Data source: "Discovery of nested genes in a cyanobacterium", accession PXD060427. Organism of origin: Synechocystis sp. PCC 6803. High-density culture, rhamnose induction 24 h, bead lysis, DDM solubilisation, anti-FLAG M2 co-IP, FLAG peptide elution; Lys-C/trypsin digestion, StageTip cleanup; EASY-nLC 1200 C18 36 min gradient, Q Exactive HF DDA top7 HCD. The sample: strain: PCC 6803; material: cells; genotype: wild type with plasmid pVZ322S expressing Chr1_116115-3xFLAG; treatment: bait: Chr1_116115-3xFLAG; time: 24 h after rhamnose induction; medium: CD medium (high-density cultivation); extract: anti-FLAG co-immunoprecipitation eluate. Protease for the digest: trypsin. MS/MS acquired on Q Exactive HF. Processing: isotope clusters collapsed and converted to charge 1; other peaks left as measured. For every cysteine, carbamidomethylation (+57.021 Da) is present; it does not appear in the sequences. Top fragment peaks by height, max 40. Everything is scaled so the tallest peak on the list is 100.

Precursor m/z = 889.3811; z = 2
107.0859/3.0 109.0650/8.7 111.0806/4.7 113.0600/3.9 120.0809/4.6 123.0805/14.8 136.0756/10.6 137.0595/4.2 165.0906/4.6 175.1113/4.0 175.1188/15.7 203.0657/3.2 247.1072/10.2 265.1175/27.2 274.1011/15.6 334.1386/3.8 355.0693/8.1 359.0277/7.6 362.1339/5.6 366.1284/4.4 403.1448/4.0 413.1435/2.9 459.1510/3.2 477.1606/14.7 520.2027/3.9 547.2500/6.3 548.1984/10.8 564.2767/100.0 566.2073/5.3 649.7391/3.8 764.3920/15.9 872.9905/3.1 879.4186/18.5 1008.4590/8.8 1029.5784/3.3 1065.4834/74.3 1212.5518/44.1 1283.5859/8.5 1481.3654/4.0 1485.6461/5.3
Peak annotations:
y1 +R	175.1188
y4 +PYE	564.2767
y6 +TV	764.3920
y7 +D	879.4186
y8 +E	1008.4590
y9 +G	1065.4834
y10 +F	1212.5518
y11 +A	1283.5859
y13 +SD	1485.6461
b5	566.2073
y4-17	547.2500
b3-18	362.1339
b4-18	477.1606
b5-18	548.1984
a2	265.1175
int(SD)	203.0657
int(SDA)	274.1011
int(DAF)	334.1386
int(YSD)	366.1284
int(GEDT)	403.1448
imm F	120.0809
imm Y	136.0756
Proposed peptide: EYSDAFGEDTVPYER
How sure: 0.99
Next best: none
Modifications: none
Intensity explained: 81%
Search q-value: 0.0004
Neutral mass: 1776.748 Da
Residues the ladder does not order: E1-Y2, S3-D4, T10-V11, P12-E14